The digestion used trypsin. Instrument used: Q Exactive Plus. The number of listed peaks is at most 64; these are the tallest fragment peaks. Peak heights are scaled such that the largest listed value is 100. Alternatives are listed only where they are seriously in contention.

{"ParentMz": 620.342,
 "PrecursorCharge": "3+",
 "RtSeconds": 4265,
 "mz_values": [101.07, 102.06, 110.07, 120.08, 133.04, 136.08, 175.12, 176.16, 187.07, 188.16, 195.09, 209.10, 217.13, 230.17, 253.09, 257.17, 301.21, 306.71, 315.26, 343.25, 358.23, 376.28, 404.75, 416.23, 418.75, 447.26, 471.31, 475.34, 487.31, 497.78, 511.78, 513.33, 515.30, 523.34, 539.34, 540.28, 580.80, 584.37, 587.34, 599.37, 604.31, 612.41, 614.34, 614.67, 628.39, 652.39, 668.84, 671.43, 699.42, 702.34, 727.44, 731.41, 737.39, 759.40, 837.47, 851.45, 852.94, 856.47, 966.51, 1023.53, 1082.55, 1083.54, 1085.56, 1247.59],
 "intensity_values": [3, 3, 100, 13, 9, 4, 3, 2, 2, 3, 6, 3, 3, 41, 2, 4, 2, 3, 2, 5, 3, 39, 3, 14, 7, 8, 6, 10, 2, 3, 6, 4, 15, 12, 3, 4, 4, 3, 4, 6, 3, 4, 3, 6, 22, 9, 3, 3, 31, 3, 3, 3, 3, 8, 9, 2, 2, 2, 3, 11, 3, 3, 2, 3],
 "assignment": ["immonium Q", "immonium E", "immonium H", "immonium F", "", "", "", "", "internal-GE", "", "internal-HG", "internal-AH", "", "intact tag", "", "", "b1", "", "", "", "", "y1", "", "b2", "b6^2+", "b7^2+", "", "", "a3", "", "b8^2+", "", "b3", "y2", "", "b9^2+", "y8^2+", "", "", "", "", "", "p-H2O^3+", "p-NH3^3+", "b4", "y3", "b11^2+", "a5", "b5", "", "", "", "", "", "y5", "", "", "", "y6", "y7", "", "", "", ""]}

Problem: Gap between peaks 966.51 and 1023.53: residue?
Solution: Measured gap 57.02 versus residue mass 57.02: a match to glycine (G).

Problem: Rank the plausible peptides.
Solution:
  [+229.1629]-ADVLAHGEGQEFK[+229.1629], probability 99%